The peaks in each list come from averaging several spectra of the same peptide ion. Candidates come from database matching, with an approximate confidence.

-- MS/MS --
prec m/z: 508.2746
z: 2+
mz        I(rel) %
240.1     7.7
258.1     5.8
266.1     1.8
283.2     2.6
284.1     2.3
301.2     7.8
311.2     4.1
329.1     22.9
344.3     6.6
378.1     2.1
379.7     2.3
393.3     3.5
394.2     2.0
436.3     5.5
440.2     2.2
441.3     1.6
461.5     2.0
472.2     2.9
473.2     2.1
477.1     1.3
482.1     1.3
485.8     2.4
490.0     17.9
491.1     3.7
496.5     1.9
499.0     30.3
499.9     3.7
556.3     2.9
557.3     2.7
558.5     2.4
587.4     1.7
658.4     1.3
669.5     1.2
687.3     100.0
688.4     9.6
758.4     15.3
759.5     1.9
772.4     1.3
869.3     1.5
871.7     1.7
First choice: GSLAPEGSVAK
Reliability: 99%
Competing matches: -
Modified residues: none
Intensity explained: 75%
Backbone bonds with an ion: 3 of 10
Residues whose order the peaks leave open: G1-S2, P5-K11
Peak annotations: 687.3 is y7, 344.3 is y7++, 758.4 is y8, 379.7 is y8++, 436.3 is y9++, 258.1 is b3, 329.1 is b4, 240.1 is b3-H2O, 311.2 is b4-H2O, 301.2 is a4, 499.0 is prec-H2O++, 688.4 is y7 13C, 759.5 is y8 13C

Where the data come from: Sample from Schizosaccharomyces pombe. Fragmentation by CID. MS2 resolution: low (0.5 m/z tolerance).